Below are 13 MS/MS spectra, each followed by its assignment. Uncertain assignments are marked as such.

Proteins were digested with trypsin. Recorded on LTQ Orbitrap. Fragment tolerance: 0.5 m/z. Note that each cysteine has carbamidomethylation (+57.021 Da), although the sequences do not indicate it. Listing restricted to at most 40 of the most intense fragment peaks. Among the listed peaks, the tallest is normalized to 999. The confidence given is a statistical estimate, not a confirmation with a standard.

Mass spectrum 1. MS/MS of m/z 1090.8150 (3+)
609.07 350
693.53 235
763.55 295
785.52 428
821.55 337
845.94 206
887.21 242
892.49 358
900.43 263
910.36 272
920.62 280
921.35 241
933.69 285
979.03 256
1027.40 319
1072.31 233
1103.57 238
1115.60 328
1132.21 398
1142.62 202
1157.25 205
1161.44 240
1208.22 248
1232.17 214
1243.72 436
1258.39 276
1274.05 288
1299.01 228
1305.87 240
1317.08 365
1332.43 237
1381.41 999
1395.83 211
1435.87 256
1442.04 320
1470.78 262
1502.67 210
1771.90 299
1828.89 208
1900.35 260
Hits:
1. SS(ph)LLQQAAEYDSQQAAGAGAGAGASDFQSFTR (toss-up)
2. S(ph)SLLQQAAEYDSQQAAGAGAGAGASDFQSFTR (long shot)
Same sequence; the site is what is uncertain.
Marked peaks under the best match:
b28++ 1381.41
y12 or b26++ 1243.72
y6 785.52
y23++ 1132.21
b27++ 1317.08
b5 609.07
y18++ 821.55
y10 1115.60
b16 1771.90
b9-H3PO4 910.36
y7 900.43
b19++ 979.03
b28-H3PO4++ 1332.43
y25++ 1232.17
y28++ 1395.83
b17 1828.89
b24++ 1142.62

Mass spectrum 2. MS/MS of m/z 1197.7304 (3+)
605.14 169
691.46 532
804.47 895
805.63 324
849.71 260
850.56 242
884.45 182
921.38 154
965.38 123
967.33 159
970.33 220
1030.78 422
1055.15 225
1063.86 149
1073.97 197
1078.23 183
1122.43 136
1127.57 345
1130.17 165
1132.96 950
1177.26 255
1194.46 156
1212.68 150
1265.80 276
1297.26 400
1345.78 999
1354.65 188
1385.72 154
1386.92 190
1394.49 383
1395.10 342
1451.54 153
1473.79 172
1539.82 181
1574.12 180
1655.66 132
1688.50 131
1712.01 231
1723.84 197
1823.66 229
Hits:
1. RM(ox)GTNDLPET(ph)T(ph)DDEEGDDDDDDDEDEEEAK (very likely)
Marked peaks:
y23-H3PO4++ or y22++ 1345.78
b7 804.47
b6 691.46
b9 1030.78
y22-H3PO4++ 1297.26
y23++ 1394.49
b7 13C 805.63
b22-H3PO4++ 1265.80
y7 849.71
y15 1712.01
y13 1539.82
b27-H3PO4++ 1574.12
y10 1194.46
y23-H2O++ 1385.72

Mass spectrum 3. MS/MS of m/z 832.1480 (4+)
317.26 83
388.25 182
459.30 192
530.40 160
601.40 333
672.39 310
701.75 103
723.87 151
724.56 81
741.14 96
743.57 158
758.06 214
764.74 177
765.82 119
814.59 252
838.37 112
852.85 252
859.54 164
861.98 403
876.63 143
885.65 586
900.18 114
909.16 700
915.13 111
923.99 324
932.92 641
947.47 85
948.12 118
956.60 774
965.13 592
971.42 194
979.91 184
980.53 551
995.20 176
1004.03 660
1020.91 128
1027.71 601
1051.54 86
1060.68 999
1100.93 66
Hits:
1. S(ph)VS(ph)PPAAGADPAAAAAQQQHAAAVAAAAAAAAAAAVK (near certain)
Marked peaks:
y12 956.60
y33+++ 932.92
y13 1027.71
y34+++ 965.13
y11 885.65
b21-H3PO4++ 980.53
y7 601.40
y8 672.39
y10 814.59
y5 459.30
y4 388.25
y6 530.40
y9 743.57
b19-H3PO4++ or y31+++ 876.63
b23-H3PO4++ 1051.54
y3 317.26

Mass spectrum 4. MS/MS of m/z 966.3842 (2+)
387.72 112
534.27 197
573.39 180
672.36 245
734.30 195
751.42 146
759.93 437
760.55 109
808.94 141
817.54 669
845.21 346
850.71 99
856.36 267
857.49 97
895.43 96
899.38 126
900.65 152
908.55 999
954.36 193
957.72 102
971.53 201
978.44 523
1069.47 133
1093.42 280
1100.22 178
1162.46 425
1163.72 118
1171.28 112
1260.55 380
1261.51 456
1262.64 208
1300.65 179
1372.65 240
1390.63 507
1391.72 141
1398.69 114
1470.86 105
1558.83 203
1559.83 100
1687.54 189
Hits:
1. TVDKEVS(ph)DDEAEEEEK (near certain)
Marked peaks:
y14-H3PO4++ 817.54
y8 978.44
y12-H3PO4 1390.63
y11-H3PO4 1261.51
y13-H3PO4++ 759.93
y10-H3PO4 1162.46
y10 1260.55
y9 1093.42
b8-H3PO4 856.36
b6 672.36
y11-H3PO4 13C 1262.64
b9-H3PO4 971.53
y4 534.27
y6 734.30
b8 954.36
b5 573.39
b12-H3PO4 1300.65
y13++ 808.94
y12-H3PO4 13C 1391.72
b9 1069.47
b12 1398.69
precursor-H2O++ 957.72
b8-H3PO4 13C 857.49

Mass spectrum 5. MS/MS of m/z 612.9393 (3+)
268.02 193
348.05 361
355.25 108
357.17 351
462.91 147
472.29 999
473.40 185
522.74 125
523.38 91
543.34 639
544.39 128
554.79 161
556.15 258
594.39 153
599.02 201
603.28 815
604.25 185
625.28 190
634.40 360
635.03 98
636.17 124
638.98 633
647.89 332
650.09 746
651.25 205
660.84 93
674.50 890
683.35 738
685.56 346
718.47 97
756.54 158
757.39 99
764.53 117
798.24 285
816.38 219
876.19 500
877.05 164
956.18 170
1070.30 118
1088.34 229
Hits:
1. S(ph)RSCSASPPAAAAAPAER (long shot)
2. SRS(ph)CSASPPAAAAAPAER (long shot)
3. SRSCS(ph)ASPPAAAAAPAER (long shot)
4. SRSCSAS(ph)PPAAAAAPAER (long shot)
Same sequence; the site is what is uncertain.
Marked peaks under the best match:
y4 472.29
b14-H2O++ 674.50
b12-H2O++ 603.28
b14++ 683.35
y5 543.34
b13-H2O++ 638.98
y7 685.56
b13++ 647.89
b7-H2O 798.24
b7 816.38
b13-H3PO4++ 599.02
y4 13C 473.40
y12++ 554.79
y8 756.54
y10++ 462.91
y5 13C 544.39
b16-H3PO4++ or b7-H3PO4 718.47

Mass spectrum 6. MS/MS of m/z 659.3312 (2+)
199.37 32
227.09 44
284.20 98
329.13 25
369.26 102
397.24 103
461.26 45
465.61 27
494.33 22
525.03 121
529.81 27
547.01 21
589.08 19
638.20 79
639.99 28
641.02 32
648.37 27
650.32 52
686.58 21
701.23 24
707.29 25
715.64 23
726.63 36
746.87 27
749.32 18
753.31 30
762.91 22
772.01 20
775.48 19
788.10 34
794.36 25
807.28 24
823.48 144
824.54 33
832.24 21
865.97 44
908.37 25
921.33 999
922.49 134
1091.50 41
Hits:
1. IIGIPAGAES(ph)PGR (near certain)
Marked peaks:
y9 921.33
y9-H3PO4 823.48
y9 13C 922.49
b4 397.24
a4 369.26
b3 284.20
precursor-H2O++ 650.32
y9++ 461.26
b2 227.09
y11 1091.50
y9-H3PO4 13C 824.54
y7 753.31
y3 329.13
y8-NH3 807.28
b5 494.33

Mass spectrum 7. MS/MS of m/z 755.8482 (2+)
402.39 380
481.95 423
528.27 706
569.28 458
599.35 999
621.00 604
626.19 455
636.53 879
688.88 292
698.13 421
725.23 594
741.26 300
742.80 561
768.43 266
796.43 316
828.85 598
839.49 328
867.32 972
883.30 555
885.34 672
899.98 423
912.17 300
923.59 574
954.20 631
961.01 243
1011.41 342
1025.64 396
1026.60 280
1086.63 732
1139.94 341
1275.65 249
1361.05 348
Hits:
1. GTAASAAAAAAAGS(ph)PSAK (very likely)
2. GTAASAAAAAAAGSPS(ph)AK (long shot)
Same sequence; the site is what is uncertain.
Marked peaks under the best match:
y7-H3PO4 599.35
y6-H3PO4 528.27
b12 885.34
y5 569.28
y6 626.19
y13-H3PO4 1025.64
y4 402.39
b14-H3PO4 1011.41
y9 839.49
b11-H2O 796.43
y13-H3PO4 13C 1026.60
y8 768.43
b16-H2O 1275.65

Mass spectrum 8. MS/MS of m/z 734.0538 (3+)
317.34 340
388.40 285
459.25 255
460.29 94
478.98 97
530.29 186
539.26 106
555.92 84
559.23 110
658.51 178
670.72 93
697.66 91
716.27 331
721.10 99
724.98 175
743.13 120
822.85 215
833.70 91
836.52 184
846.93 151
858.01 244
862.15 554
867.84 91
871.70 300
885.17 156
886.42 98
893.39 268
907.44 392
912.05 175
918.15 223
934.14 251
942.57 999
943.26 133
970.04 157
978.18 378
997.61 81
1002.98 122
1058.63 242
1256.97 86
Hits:
1. ST(ph)PLPLLQLAAANSAAAAAAAAR (toss-up)
2. S(ph)TPLPLLQLAAANSAAAAAAAAR (long shot)
3. STPLPLLQLAAANS(ph)AAAAAAAAR (long shot)
Same sequence; the site is what is uncertain.
Marked peaks under the best match:
b20++ 942.57
b19++ 907.44
b21++ 978.18
y3 317.34
b15-H3PO4++ 716.27
b18++ 871.70
y4 388.40
y5 459.25
b19-H3PO4++ 858.01
y20++ 918.15
b18-H3PO4++ 822.85
y6 530.29
y5 13C 460.29

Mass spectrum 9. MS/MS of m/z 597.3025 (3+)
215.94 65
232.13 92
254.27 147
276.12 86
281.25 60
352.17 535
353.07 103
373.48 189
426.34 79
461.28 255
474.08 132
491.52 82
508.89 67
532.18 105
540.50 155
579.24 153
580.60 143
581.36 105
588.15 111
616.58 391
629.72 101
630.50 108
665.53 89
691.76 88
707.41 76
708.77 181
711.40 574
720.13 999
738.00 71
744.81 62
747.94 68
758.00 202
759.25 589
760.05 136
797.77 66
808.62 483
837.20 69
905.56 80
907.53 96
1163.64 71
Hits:
1. S(ph)LAPVAAAAAAAAAAANATR (very likely)
Marked peaks:
y17++ 720.13
b19-H3PO4++ 759.25
b3 352.17
b19++ 808.62
b16-H3PO4++ 616.58
y4 461.28
b18++ 758.00
y8++ 373.48
b18-H3PO4++ 708.77
b3-H3PO4 254.27
y5 532.18
b3 13C 353.07
b15++ 629.72
b16++ 665.53
y2 276.12
b2 281.25

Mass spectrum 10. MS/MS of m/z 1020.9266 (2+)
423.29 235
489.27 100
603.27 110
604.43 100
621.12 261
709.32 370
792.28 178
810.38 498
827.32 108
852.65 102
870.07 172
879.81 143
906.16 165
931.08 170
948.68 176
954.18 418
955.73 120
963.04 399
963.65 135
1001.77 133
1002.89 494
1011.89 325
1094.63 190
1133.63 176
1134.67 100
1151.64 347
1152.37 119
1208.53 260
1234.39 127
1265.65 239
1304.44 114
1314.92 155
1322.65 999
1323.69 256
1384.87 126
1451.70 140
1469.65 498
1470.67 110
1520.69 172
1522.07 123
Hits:
1. GM(ox)S(ph)SLFGGGGGGGLTGNDTFR (likely)
2. GM(ox)SS(ph)LFGGGGGGGLTGNDTFR (long shot)
Same sequence; the site is what is uncertain.
Marked peaks under the best match:
y15 1322.65
y7 810.38
y16 1469.65
y6 709.32
y12 1151.64
precursor-H2O++ 1011.89
y13 1208.53
y15 13C 1323.69
y14 1265.65
y3 423.29
y11 1094.63
b9-H3PO4 792.28
b14-H3PO4 or y12-H2O 1133.63
b18-H3PO4 1520.69
y19-H3PO4++ 870.07
y16-H2O 1451.70
y16 13C 1470.67

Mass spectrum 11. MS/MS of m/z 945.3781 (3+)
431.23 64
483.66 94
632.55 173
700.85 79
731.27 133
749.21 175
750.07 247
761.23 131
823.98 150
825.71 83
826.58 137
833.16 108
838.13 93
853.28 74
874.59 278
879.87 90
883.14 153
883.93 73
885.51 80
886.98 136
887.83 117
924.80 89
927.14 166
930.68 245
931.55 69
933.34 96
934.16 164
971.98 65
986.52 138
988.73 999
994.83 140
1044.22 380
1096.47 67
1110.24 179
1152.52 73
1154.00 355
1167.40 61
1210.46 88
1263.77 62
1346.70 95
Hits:
1. TM(ox)S(ph)LSDQPLTS(ph)PHPYGGGGGGGGGGGGGSR (long shot)
2. TM(ox)SLS(ph)DQPLTS(ph)PHPYGGGGGGGGGGGGGSR (long shot)
3. TM(ox)S(ph)LSDQPLTSPHPYGGGGGGGGGGGGGS(ph)R (long shot)
4. TM(ox)SLS(ph)DQPLTSPHPYGGGGGGGGGGGGGS(ph)R (long shot)
Same sequence; the site is what is uncertain.
Marked peaks under the best match:
y23++ 988.73
y21-H2O++ 874.59
y25++ 1110.24
y19++ 749.21
y17++ 632.55
y20-H2O++ 823.98
b6 731.27
b7-H3PO4 761.23
y20++ 833.16
b17-H3PO4++ 924.80
y27++ 1210.46
y18++ 700.85
b4-H3PO4 431.23
y17 1263.77

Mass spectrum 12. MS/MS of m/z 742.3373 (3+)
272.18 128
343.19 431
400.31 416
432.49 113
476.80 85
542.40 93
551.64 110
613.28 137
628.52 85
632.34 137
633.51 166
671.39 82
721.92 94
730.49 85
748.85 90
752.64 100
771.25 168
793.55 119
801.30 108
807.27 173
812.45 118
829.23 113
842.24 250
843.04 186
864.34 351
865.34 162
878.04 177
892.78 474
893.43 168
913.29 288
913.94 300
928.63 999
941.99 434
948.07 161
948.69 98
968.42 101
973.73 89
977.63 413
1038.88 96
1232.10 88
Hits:
1. S(ph)YPDQEPFAAAAAAAAAAAGAPR (very likely)
Marked peaks:
b21-H3PO4++ 928.63
b20-H3PO4++ 892.78
b20++ 941.99
y3 343.19
y4 400.31
b21++ 977.63
b19-H3PO4++ 864.34
b19++ 913.29
y19++ or b17++ 842.24
b18++ 878.04
b16++ 807.27
b15++ 771.25
y21++ 948.07
y7 613.28
y2 272.18
b17-H3PO4++ 793.55
b18-H3PO4++ 829.23
y12 or b21-H2O++ 968.42
y6 542.40
b5 671.39

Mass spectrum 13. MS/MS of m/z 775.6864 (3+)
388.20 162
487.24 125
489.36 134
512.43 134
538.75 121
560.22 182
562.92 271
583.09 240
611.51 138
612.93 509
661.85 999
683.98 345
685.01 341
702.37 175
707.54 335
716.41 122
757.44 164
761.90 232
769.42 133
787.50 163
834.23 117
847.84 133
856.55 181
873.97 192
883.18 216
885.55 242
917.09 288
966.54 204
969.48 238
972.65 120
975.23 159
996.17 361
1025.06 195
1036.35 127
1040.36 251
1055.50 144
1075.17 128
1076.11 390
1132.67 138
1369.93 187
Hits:
1. GGS(ph)DAAAAAAAAATAAASDAAAATAAAR (likely)
2. GGSDAAAAAAAAATAAAS(ph)DAAAATAAAR (long shot)
Same sequence; the site is what is uncertain.
Marked peaks under the best match:
b27++ 1076.11
b25-H2O++ 996.17
y17-H2O++ 707.54
b26++ 1040.36
b8-H3PO4 583.09
b24++ 969.48
b22++ 883.18
y6 560.22
y8 702.37
y19++ 787.50
y4 388.20
y11 975.23
y5 489.36
b21++ 847.84
b13 1036.35
y17++ 716.41
b22-H3PO4++ 834.23